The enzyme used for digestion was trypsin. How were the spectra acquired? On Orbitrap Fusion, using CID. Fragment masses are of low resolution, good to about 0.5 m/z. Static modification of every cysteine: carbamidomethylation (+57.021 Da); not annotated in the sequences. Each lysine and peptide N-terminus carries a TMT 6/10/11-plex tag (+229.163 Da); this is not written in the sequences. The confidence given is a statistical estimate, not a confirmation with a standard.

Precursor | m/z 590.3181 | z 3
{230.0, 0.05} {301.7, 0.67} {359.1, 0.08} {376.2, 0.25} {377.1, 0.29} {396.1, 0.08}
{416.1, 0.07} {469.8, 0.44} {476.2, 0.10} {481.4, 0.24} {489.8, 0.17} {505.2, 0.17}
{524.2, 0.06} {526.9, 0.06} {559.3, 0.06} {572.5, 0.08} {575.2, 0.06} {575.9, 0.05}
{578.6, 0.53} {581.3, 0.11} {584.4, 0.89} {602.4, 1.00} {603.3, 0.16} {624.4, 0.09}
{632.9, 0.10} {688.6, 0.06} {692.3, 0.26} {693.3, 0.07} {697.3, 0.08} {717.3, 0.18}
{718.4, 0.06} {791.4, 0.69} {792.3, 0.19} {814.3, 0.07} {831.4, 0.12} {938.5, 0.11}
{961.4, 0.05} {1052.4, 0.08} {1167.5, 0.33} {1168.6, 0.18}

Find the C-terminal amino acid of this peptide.
Lysine (K).

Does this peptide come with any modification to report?
Nope.

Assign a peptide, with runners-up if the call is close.
SFEVVFNDPEK, 90%

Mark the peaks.
602.4 y(3), 791.4 b(5), 301.7 y(3) 2+, 469.8 b(6) 2+, 1167.5 b(8), 692.3 b(4), 376.2 y(1), 792.3 b(5) 13C, 717.3 y(4), 1168.6 b(8) 13C, 489.8 y(6) 2+, 505.2 y(2), 603.3 y(3) 13C, 831.4 y(5), 938.5 b(6), 632.9 b(9) 2+, 697.3 b(10) 2+, 1052.4 b(7), 396.1 b(5) 2+, 693.3 b(4) 13C, 814.3 y(5)-NH3, 416.1 y(5) 2+, 526.9 b(7) 2+, 718.4 y(4) 13C, 961.4 y(6)-NH3

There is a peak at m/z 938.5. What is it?
mz=938.5; ion=b(6); description=the first 6 residues (SFEVVF), charge 1+